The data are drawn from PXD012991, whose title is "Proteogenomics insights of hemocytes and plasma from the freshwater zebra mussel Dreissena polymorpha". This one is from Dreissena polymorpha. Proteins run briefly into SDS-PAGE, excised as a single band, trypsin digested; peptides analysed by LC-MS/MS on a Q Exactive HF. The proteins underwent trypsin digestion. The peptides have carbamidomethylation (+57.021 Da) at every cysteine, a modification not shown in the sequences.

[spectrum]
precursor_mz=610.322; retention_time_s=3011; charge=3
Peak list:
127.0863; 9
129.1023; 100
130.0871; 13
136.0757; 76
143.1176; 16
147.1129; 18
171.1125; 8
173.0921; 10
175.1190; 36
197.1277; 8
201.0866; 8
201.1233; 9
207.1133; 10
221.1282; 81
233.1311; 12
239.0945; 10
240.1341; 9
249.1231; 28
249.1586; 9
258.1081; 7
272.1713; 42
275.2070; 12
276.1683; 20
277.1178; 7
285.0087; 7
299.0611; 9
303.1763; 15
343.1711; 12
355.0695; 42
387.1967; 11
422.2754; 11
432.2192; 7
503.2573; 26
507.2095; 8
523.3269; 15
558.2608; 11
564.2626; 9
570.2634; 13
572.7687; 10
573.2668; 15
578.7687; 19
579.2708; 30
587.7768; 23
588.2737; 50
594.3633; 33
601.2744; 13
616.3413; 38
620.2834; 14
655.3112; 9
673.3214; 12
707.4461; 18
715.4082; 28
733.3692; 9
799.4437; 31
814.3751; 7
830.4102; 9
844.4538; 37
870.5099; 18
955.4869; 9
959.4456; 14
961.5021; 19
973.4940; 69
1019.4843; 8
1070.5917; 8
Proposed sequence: MKQELEAEYLATFKK (very strong)
Modifications: none; Elemental formula: C83H133N19O25S; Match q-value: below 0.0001; Source protein: PX domain-containing protein (DPMN_098890, A0A9D4R636); Residues whose order the peaks leave open: M1-E6
Ion assignments: 129.1023 (y1-H2O); 130.0871 (y1-NH3); 136.0757 (immonium Y); 147.1129 (y1); 275.2070 (y2); 422.2754 (y3); 523.3269 (y4); 594.3633 (y5); 707.4461 (y6); 830.4102 (b7); 870.5099 (y7); 959.4456 (b8); 1070.5917 (y9)
Looks chimeric with: TFEEVIAEQR/2 at m/z 611.31, with 175.1190 (y1); 249.1231 (b2); 303.1763 (y2); 432.2192 (y3); 503.2573 (y4); 507.2095 (b4); 616.3413 (y5); 715.4082 (y6); 844.4538 (y7); 973.4940 (y8)